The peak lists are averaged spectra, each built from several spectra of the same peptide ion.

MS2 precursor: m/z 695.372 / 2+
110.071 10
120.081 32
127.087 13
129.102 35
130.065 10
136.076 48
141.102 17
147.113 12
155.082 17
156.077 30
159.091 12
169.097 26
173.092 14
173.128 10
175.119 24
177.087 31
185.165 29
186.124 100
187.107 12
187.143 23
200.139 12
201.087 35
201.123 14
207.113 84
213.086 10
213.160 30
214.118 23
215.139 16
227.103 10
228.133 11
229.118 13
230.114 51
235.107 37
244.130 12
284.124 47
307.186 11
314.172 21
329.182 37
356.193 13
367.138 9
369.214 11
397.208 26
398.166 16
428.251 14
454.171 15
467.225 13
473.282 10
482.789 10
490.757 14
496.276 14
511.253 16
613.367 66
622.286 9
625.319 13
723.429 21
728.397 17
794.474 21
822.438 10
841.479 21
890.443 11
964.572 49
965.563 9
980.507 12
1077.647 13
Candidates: {"TQVVVLGAGPAGYSA": "strong, 90%"}
Molecular formula: C62H100N16O20; Calculated mass: 1388.7300 Da; Share of listed intensity explained: 14%; Protein match: Dihydrolipoyl dehydrogenase (lpdA, P0A9P0); Stretches of unproven order: T1-Q2, V5-A8, G9-Y13, S14-A15
Peak assignments:
m/z 136.076: immonium Y
m/z 177.087: y2
m/z 213.086: b2-NH3
m/z 230.114: b2
m/z 329.182: b3
m/z 428.251: b4
m/z 622.286: y7

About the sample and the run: Source organism: Escherichia coli. Fragment ions were generated by HCD.